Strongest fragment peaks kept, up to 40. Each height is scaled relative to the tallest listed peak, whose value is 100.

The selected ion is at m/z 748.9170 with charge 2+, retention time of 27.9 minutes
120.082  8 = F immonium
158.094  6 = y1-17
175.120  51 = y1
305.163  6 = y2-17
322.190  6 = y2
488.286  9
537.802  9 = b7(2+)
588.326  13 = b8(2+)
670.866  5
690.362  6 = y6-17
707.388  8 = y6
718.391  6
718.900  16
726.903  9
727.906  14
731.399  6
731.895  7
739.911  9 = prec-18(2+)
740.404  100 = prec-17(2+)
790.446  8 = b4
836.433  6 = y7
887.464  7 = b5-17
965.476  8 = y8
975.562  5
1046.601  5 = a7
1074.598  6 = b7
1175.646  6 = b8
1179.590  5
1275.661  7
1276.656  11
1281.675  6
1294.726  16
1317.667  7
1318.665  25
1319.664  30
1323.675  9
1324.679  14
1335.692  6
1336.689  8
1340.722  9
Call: [TMTpro]-AREENVATFR [almost certain]
Formula: C58[13C]7H106N18[15N]2O20
Calculated monoisotopic mass: 1495.8068 Da
Backbone bonds with an ion: 6 of 9
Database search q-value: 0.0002

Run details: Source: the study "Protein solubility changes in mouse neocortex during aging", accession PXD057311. Species sampled: Mus musculus. Enzymatic digestion was performed using trypsin. Run on Orbitrap Exploris 480, fragmented with HCD.